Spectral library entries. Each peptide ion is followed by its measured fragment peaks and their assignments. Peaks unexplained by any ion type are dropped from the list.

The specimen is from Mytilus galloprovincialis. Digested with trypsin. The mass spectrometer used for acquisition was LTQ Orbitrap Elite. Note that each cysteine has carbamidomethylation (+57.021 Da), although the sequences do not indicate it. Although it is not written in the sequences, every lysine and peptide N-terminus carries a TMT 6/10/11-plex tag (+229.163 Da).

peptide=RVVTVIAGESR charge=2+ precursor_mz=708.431
peak_mz 112.087 | ab 7 | id R-NH3 immonium
peak_mz 158.092 | ab 14 | id y1-NH3
peak_mz 175.119 | ab 29 | id y1
peak_mz 230.170 | ab 20 | id cleaved tag
peak_mz 245.124 | ab 17 | id y2-NH3
peak_mz 262.151 | ab 54 | id y2
peak_mz 282.181 | ab 4 | id int VVT-H2O
peak_mz 300.192 | ab 4 | id int VVT
peak_mz 386.271 | ab 16 | id b1
peak_mz 431.188 | ab 5 | id y4-NH3
peak_mz 468.312 | ab 12 | id b2-NH3
peak_mz 519.252 | ab 7 | id y5
peak_mz 567.382 | ab 9 | id b3-NH3
peak_mz 632.335 | ab 7 | id y6
peak_mz 668.428 | ab 23 | id b4-NH3
peak_mz 685.459 | ab 6 | id b4
peak_mz 731.403 | ab 7 | id y7
peak_mz 756.530 | ab 27 | id a5
peak_mz 767.497 | ab 23 | id b5-NH3
peak_mz 784.523 | ab 28 | id b5
peak_mz 832.453 | ab 16 | id y8
peak_mz 869.614 | ab 11 | id a6
peak_mz 880.581 | ab 11 | id b6-NH3
peak_mz 897.609 | ab 19 | id b6
peak_mz 931.523 | ab 15 | id y9
peak_mz 940.648 | ab 9 | id a7
peak_mz 968.645 | ab 13 | id b7
peak_mz 997.668 | ab 4 | id a8
peak_mz 1025.661 | ab 18 | id b8
peak_mz 1030.587 | ab 36 | id y10
peak_mz 1126.714 | ab 29 | id a9
peak_mz 1154.711 | ab 22 | id b9
peak_mz 1415.852 | ab 100 | id p
Conf.: firm, 99%